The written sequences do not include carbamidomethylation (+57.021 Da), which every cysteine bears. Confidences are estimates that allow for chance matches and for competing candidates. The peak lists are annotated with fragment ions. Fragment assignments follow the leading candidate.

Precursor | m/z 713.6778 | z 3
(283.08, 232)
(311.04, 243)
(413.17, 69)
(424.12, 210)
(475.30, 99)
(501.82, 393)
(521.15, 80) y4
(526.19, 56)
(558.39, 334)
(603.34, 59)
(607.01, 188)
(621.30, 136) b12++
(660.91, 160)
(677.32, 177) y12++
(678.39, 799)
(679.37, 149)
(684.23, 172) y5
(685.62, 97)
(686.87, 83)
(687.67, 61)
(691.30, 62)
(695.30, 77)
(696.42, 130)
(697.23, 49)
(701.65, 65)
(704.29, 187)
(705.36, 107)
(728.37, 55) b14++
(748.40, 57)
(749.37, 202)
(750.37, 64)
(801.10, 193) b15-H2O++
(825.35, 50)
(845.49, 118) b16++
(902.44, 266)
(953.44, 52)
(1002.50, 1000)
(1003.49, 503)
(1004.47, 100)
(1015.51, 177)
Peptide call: LIAECQAADAVVLTYACDR
Posterior probability: 60%
Also possible: other (prob. 40%)
Measured neutral mass: 2138.012 Da

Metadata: The protease here was trypsin. Frag. method: CID. Fragment tolerance: 0.5 m/z.